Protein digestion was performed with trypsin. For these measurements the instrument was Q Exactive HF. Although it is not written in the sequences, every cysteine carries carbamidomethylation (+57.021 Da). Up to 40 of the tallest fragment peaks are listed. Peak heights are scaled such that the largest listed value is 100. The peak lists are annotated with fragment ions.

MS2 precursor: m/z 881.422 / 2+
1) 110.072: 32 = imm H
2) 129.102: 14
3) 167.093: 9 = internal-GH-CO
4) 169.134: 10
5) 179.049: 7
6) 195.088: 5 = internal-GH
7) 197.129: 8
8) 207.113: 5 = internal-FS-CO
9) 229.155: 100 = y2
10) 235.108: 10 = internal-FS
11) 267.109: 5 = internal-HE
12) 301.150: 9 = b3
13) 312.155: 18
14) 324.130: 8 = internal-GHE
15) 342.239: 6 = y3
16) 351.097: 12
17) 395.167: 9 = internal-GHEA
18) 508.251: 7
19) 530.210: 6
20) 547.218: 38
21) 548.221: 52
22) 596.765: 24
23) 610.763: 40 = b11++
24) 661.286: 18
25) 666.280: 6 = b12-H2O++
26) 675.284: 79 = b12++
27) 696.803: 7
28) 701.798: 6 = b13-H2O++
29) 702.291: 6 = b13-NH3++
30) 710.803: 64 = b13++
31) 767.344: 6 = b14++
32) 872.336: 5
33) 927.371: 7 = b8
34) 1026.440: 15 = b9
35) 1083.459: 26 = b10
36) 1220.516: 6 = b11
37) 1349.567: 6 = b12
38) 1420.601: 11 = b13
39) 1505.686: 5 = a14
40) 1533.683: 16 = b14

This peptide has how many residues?
It has 16 residues.

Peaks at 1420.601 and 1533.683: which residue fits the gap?
The distance between the peaks is 113.082, which fits the residue mass of leucine or isoleucine (L/I), 113.084.

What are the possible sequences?
KGDTFSCMVGHEALPL - 0.90